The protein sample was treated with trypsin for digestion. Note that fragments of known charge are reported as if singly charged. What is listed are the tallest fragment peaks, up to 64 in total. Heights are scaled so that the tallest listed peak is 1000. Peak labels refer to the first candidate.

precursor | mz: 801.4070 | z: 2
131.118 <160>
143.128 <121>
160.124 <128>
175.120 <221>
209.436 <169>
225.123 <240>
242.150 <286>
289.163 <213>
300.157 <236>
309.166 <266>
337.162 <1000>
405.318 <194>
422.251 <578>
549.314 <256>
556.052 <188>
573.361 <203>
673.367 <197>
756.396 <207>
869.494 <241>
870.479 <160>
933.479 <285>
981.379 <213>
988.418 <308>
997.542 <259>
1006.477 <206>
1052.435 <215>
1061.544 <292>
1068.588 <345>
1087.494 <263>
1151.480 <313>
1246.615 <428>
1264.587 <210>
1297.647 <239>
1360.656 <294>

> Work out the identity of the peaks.
175.120 = y1 | 673.367 = y5 | 933.479 = y7 | 1061.544 = y8 | 1246.615 = y10 | 1360.656 = y11 | 242.150 = b2 | 756.396 = y6-CH4SO | 997.542 = y8-CH4SO | 225.123 = b2-NH3

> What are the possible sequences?
LQNNAQLM(ox)QEQIR - high, 99%

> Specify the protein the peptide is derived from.
Structural maintenance of chromosomes protein 5 (LOC113499235, A0A7E5W5D6, Trichoplusia ni), residues 192 to 204; number of other genes with the same peptide: 1.

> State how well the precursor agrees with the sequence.
The deviation from the calculated m/z of 801.4068 is +0.2 ppm.

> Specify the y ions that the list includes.
y1, y5, y7, y8, y10 and y11.

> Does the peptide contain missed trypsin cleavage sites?
No missed sites.